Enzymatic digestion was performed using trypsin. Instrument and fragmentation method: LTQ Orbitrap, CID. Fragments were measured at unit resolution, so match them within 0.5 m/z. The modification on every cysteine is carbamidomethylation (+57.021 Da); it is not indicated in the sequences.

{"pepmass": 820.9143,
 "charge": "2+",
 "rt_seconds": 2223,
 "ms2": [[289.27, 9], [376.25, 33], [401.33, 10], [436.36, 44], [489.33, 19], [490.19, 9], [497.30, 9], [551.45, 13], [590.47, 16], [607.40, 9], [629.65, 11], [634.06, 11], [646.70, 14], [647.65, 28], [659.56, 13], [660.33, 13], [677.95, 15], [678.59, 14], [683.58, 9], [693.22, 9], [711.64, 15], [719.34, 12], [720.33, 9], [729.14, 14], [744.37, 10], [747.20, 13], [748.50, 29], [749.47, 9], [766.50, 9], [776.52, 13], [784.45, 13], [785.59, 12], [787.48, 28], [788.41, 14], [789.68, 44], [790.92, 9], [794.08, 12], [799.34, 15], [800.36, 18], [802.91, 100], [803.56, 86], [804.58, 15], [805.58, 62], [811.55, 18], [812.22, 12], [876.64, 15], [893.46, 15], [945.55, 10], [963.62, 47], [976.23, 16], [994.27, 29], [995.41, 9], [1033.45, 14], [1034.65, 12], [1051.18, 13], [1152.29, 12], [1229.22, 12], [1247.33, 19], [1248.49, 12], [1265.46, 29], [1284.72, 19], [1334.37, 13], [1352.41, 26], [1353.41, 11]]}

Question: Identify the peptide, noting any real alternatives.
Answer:
1. SAVVSYASAGTGTLSNR [99%]

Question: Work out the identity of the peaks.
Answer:
* 289.27 = y(2)
* 376.25 = y(3)
* 489.33 = y(4)
* 590.47 = y(5)
* 607.40 = b(6)
* 647.65 = y(6)
* 660.33 = b(7)-18
* 678.59 = b(7)
* 748.50 = y(7)
* 749.47 = y(7)+i
* 787.48 = y(8)-18
* 788.41 = y(8)-18+i
* 805.58 = y(8)
* 812.22 = p-18^2
* 876.64 = y(9)
* 893.46 = b(10)
* 945.55 = y(10)-18
* 963.62 = y(10)
* 1284.72 = y(13)

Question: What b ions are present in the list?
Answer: b6, b7 and b10.